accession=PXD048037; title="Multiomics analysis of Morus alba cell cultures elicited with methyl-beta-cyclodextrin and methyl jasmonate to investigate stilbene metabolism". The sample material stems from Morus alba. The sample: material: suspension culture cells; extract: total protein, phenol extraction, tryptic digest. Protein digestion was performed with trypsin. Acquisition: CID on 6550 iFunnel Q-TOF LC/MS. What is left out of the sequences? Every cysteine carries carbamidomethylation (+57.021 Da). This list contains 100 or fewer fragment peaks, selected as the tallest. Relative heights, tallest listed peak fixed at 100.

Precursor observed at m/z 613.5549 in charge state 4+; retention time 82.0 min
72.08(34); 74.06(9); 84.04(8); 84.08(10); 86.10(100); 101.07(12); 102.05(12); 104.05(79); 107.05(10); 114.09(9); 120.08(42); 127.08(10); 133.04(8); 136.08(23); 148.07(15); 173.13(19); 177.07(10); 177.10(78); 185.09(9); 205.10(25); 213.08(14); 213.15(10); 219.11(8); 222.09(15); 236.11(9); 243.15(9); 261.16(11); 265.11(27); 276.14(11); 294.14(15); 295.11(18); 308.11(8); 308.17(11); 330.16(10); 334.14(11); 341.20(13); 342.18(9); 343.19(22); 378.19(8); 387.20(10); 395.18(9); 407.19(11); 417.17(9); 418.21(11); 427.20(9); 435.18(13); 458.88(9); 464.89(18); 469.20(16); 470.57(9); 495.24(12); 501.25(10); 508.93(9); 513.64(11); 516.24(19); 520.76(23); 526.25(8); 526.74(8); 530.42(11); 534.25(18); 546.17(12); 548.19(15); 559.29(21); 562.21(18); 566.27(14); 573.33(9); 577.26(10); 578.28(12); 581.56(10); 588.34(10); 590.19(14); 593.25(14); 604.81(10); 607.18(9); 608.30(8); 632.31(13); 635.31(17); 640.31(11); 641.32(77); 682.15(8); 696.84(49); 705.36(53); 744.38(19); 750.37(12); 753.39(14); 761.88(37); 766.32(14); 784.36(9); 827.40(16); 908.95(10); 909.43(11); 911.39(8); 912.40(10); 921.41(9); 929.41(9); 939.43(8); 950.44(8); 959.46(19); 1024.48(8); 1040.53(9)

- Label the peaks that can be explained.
  341.20 y3; 559.29 y5; 939.43 y8; 641.32 y12^2; 705.36 y13^2; 470.57 y13^3; 761.88 y14^2; 827.40 y15^2; 908.95 y16^2; 959.46 y17^2; 205.10 b2; 334.14 b3; 435.18 b4; 534.25 b5; 635.31 b6; 929.41 b8; 632.31 y12-H2O^2; 696.84 y13-NH3^2; 753.39 y14-NH3^2; 417.17 b4-H2O; 516.24 b5-H2O; 911.39 b8-H2O; 1024.48 b9-H2O; 177.10 a2; 407.19 a4; 219.11 internal FA; 265.11 internal TY; 330.16 internal ETV; 72.08 imm V; 74.06 imm T; 86.10 imm L/I; 102.05 imm E; 104.05 imm M; 120.08 imm F; 136.08 imm Y

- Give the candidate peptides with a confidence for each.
  GFETVTYMLQGAITHQDFAGHK
Chance of being right: 90%